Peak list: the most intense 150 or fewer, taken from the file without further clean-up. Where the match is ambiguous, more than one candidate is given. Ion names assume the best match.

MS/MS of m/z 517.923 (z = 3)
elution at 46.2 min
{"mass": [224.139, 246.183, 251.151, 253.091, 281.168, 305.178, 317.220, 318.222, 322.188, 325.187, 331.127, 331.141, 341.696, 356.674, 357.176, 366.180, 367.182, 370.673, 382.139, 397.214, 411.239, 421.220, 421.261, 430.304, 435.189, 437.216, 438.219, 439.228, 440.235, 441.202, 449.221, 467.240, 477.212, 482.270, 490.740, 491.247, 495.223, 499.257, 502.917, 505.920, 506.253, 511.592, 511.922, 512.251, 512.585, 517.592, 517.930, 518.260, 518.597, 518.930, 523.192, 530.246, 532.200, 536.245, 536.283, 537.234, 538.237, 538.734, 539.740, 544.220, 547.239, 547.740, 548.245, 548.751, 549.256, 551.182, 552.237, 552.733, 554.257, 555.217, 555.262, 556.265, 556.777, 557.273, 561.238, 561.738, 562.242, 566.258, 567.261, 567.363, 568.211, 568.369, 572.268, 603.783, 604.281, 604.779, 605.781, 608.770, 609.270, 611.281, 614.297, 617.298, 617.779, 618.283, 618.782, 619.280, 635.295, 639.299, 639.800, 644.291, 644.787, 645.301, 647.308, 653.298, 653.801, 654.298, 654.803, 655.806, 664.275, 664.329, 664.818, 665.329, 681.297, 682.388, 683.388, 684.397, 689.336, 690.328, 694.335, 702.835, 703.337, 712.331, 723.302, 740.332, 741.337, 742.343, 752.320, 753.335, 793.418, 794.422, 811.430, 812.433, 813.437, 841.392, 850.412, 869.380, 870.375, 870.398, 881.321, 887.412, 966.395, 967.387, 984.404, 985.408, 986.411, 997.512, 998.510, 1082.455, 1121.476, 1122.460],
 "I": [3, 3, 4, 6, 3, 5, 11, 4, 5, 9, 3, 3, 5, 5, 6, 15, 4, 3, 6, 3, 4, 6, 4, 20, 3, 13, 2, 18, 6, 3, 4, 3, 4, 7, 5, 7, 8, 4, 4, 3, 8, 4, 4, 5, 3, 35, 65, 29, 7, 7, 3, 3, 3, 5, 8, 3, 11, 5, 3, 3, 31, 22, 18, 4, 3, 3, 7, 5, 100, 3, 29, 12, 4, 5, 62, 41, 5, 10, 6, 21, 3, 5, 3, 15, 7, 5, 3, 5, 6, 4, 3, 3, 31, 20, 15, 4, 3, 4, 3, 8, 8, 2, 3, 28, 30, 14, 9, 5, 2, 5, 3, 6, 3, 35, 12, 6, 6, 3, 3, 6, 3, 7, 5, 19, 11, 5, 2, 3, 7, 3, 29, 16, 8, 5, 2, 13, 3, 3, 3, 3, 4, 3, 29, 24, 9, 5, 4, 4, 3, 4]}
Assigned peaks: y2 +VK (246.183); y3 +A (317.220); y4 +L (430.304); y5 +H (567.363); y6 +D (682.388); y6^2+ (341.696); y7 +E (811.430); y8 +W (997.512); y8^2+ (499.257); y9^2+ +D (556.777); y11^2+ +TN (664.329); b9 (1122.460); b11^2+ +LA (653.801); y7-18 (793.418); y7-18^2+ (397.214); y8-17^2+ (490.740); b5-18 (537.234); b6-18 (723.302); b10-18^2+ (609.270); parent-18^3+ (511.922); parent-17^3+ (512.251); internal HLA (322.188); internal TND (331.127); internal DHL (366.180); internal EDH (382.139); internal HLAV (421.261); internal DHLA (437.216); internal EDHL (495.223); y3 M+1 (318.222); internal DHL M+1 (367.182); internal DHLA M+1 (438.219); parent-17^3+ M+1 (512.585); y5 M+1 (568.369); b11^2+ M+1 (654.298); b11^2+ M+2 (654.803); y6 M+1 (683.388); y6 M+2 (684.397); y7-18 M+1 (794.422); y7 M+1 (812.433); y7 M+2 (813.437); y8 M+1 (998.510)
Sequence: [Gln->pyro-Glu]-QLTNDWEDHLAVK
ID confidence: almost certain
Molecular formula: C69H102N18O23; Theoretical neutral mass: 1550.7365 Da; Bond coverage: 9 of 12

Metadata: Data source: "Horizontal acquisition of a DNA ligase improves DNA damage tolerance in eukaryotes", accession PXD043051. Organism(s): Adineta vaga. Sample details: material: whole animal soluble protein extract. The proteins had been digested by trypsin. Spectrometer: timsTOF Pro.